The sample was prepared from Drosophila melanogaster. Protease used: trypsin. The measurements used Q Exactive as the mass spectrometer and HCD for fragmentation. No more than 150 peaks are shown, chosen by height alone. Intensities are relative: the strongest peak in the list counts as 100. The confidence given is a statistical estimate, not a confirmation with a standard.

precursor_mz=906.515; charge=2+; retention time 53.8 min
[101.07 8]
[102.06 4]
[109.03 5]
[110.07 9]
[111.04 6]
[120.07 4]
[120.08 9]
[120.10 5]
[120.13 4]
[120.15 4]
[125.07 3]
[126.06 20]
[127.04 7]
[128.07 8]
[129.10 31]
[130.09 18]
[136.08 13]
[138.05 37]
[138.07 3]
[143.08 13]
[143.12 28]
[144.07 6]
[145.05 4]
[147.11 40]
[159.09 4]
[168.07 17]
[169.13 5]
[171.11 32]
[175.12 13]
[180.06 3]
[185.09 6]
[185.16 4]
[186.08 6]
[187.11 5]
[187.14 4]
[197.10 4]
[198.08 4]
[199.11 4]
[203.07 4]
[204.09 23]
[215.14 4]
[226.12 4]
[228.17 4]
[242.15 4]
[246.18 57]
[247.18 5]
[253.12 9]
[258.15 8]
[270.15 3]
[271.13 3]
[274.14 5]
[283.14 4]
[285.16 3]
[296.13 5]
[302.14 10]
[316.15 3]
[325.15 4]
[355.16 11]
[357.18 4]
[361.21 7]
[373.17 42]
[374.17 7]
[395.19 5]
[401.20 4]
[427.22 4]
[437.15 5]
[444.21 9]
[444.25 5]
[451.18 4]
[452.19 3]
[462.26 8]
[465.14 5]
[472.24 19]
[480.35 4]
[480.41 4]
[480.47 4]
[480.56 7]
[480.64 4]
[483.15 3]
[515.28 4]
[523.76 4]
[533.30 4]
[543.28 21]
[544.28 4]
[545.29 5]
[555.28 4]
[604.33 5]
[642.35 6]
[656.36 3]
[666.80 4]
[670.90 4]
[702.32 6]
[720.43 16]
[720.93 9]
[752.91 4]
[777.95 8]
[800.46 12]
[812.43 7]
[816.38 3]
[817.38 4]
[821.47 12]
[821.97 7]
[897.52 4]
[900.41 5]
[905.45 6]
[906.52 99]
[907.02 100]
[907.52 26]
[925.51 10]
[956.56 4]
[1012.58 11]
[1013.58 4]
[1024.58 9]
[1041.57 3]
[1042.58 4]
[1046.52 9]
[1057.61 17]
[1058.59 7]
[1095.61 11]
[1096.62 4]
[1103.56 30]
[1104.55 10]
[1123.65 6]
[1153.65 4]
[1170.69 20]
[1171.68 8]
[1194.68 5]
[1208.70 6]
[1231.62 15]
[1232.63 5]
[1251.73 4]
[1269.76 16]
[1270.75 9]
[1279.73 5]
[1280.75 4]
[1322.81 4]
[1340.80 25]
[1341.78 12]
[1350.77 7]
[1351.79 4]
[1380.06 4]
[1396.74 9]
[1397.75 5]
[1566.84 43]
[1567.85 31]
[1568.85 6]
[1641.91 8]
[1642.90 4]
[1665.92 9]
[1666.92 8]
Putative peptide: AVSDVAVLTRPVAATDVK
Confidence in the match: 99%
Calculated monoisotopic mass: 1811.0153 Da; Bonds covered: 15 of 17; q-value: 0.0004; Source protein: LD24793p (Ref1, Q9V3E7); Location: 184-201; Organism: Drosophila melanogaster; Precursor neutral mass: 1811.015 Da; Order not fixed by the main ion series: A1-V2, P11-V12
Peak identities: 129.10 (y1-H2O); 130.09 (y1-NH3); 143.08 (int. AA); 143.12 (a2); 147.11 (y1); 171.11 (b2); 187.11 (int. VS); 187.14 (int. LT-CO); 203.07 (int. SD); 215.14 (int. LT); 228.17 (y2-H2O); 242.15 (int. VAA); 246.18 (y2); 247.18 (y2 M+1); 258.15 (b3); 302.14 (int. VSD); 355.16 (b4-H2O); 361.21 (y3); 373.17 (b4); 374.17 (b4 M+1); 444.25 (y4-H2O); 462.26 (y4); 472.24 (b5); 515.28 (y5-H2O); 533.30 (y5); 543.28 (b6); 555.28 (int. PVAATD); 604.33 (y6); 642.35 (b7); 670.90 (y13++); 720.43 (y14++); 720.93 (y14++ M+1); 777.95 (y15++); 800.46 (y8); 821.47 (y16++); 821.97 (y16++ M+1); 897.52 (parent-H2O++); 906.52 (parent++); 907.02 (parent++ M+1); 907.52 (parent++ M+2); 956.56 (y9); 1012.58 (b10); 1013.58 (b10 M+1); 1057.61 (y10); 1153.65 (y11-NH3); 1170.69 (y11); 1208.70 (b12); 1251.73 (y12-H2O); 1269.76 (y12); 1279.73 (b13); 1340.80 (y13); 1350.77 (b14); 1566.84 (b16); 1567.85 (b16 M+1); 1568.85 (b16 M+2); 1641.91 (y16); 1642.90 (y16 M+1); 1665.92 (b17); 1666.92 (b17 M+1)